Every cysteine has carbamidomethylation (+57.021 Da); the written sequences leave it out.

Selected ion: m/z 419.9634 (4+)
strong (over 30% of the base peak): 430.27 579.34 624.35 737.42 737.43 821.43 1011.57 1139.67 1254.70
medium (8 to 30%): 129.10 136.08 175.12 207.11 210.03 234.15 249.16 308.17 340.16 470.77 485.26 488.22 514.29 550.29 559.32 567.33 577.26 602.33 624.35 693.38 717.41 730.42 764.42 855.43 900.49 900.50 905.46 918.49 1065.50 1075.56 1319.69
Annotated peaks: 129.10 [y1-H2O], 136.08 [imm. Y], 234.15 [y2], 308.17 [internal-LGH], 430.27 [y4], 488.22 [b4-H2O], 550.29 [y5-NH3], 567.33 [y5], 577.26 [b5], 624.35 [y6], 737.43 [y7], 900.50 [y8]
First choice: M(ox)KETAEAYLGHPVSK [near certain]
Modified residues: oxidation on M1; Formula: C73H117N19O24S; Precursor error: +0.3 ppm; Cleavages seen: 7 of 14; Source protein: Uncharacterized protein (CHLRE_09g393200v5, A0A2K3DDD4); Position in protein: 161-175; Order not shown by the fragments: M1-A5, E6-A7, P12-V13, S14-K15

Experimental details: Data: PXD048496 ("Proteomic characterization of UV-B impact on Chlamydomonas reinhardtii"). The sample is from Chlamydomonas reinhardtii. Enzyme used for proteolysis: trypsin. Instrument: Q Exactive HF.